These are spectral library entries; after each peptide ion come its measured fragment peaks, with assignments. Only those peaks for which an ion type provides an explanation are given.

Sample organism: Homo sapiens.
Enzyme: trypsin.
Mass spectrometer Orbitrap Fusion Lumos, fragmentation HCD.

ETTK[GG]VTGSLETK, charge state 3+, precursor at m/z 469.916
129.101,19 "y1-H2O"
147.112,14 "y1"
159.075,9 "internal TG"
173.127,11 "internal VT-CO"
201.123,11 "internal VT"
203.102,8 "a2"
213.086,13 "b2-H2O"
230.149,14 "y2-H2O"
248.160,49 "y2"
342.214,11 "internal K[GG]V"
359.192,43 "y3-H2O"
377.202,13 "y3"
443.261,9 "internal TK[GG]V"
490.287,22 "y4"
556.273,42 "b4-H2O"
559.309,8 "y5-H2O"
577.319,26 "y5"
616.327,11 "y6-H2O"
634.341,100 "y6"
655.342,12 "b5-H2O"
717.379,13 "y7-H2O"
735.388,89 "y7"
816.448,9 "y8-H2O"
834.454,21 "y8"
Chance of being right: 99%

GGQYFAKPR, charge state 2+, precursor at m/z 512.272
101.071,37 "imm Q"
115.050,11 "b2"
120.081,12 "imm F"
136.075,19 "imm Y"
175.119,10 "y1"
186.087,13 "internal GQ"
243.108,53 "b3"
272.172,49 "y2"
309.688,14 "y5++"
391.223,12 "y6++"
400.267,17 "y3"
406.174,16 "b4"
471.305,67 "y4"
618.371,100 "y5"
781.435,95 "y6"
Chance of being right: 99%